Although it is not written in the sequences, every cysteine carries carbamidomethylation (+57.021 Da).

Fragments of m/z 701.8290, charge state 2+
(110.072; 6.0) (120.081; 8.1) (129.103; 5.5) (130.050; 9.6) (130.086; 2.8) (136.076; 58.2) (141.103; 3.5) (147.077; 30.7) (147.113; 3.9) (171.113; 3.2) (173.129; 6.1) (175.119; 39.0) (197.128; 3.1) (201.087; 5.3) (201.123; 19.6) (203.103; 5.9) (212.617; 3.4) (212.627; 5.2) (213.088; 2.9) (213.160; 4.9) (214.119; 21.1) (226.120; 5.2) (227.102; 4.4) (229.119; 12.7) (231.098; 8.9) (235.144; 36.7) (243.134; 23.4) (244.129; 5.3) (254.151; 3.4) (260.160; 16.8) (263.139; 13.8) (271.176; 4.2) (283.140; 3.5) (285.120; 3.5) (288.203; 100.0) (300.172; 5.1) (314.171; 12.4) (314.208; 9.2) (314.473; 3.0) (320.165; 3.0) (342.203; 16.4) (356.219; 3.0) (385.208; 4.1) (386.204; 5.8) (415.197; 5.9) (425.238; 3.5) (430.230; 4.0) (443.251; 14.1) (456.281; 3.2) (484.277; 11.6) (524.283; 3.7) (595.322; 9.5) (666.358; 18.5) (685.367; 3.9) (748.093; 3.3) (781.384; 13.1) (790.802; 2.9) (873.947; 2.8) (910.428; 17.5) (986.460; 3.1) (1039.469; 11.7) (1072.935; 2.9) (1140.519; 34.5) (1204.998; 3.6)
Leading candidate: VYTEEDAASYVR
Confidence: very high
Also possible: -
Formula: C61H91N15O23; Precursor error: +1.6 ppm; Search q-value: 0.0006; Organism: Homo sapiens
Fragment assignments: {"136.076": "imm(Y)", "175.119": "y1", "235.144": "a2", "263.139": "b2", "524.283": "y4", "595.322": "y5", "666.358": "y6", "781.384": "y7", "910.428": "y8", "1039.469": "y9", "1140.519": "y10"}

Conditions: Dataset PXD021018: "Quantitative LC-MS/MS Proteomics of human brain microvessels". Organism(s): Homo sapiens. Conditions of this sample: material: brain microvessels; extract: tryptic peptides (FASP). Digest: trypsin. MS/MS on Q Exactive HF, fragmentation by HCD.